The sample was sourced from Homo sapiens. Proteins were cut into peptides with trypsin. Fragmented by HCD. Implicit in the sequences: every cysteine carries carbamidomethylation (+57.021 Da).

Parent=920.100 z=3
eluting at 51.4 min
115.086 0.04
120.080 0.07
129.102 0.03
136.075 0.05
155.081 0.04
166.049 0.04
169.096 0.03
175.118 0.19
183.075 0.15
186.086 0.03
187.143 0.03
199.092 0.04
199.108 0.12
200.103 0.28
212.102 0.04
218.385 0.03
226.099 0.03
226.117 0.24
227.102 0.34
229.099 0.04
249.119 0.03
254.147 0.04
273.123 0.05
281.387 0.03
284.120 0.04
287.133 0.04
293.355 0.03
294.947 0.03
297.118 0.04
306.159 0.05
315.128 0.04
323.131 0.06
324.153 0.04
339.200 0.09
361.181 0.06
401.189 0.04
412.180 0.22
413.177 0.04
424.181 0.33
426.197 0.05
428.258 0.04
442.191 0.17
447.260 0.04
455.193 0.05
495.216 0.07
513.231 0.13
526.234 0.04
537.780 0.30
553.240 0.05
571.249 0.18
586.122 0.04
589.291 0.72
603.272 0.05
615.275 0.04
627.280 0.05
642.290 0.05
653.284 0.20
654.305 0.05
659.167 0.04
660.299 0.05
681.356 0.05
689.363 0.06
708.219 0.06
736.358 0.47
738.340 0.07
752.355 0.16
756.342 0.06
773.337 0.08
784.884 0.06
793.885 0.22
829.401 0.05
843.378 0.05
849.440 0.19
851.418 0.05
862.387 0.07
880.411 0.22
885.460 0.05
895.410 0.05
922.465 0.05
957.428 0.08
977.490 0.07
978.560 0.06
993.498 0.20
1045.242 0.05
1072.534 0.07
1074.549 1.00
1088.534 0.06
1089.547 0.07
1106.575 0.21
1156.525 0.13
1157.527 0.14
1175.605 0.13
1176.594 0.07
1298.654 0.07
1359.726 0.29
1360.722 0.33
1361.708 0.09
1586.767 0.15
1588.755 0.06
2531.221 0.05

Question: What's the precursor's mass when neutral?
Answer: Applying (m/z − 1.00728) × 3 yields 2757.278 Da.

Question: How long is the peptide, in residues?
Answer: 25 amino acid residues.

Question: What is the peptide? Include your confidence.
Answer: {"AQPEPM(ox)ATSTAAPEGQTPQIFPWMR": "confident, 99%"}

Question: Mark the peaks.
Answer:
* 175.118 = y1
* 306.159 = y2
* 589.291 = y4
* 736.358 = y5
* 849.440 = y6
* 977.490 = y7
* 1074.549 = y8
* 537.780 = y8²⁺
* 1175.605 = y9
* 1586.767 = y13
* 793.885 = y13²⁺
* 829.401 = y14²⁺
* 200.103 = b2
* 426.197 = b4
* 784.884 = y13-H2O²⁺
* 183.075 = b2-NH3
* 287.133 = internal-GQT
* 297.118 = internal-EGQ-H2O
* 315.128 = internal-EGQ
* 324.153 = internal-PEP
* 339.200 = internal-PQI
* 412.180 = internal-PEGQ
* 513.231 = internal-PEGQT
* 120.080 = imm. F

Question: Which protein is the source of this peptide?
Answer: Homeobox protein Hox-B5 (HOXB5, P09067), residues 157 to 181.

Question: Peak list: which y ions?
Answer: y1, y2, y4, y5, y6, y7, y8, y9, y13 and y14.

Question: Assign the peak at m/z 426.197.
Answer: m/z 426.197: b4, the first 4 residues (AQPE), charge 1+.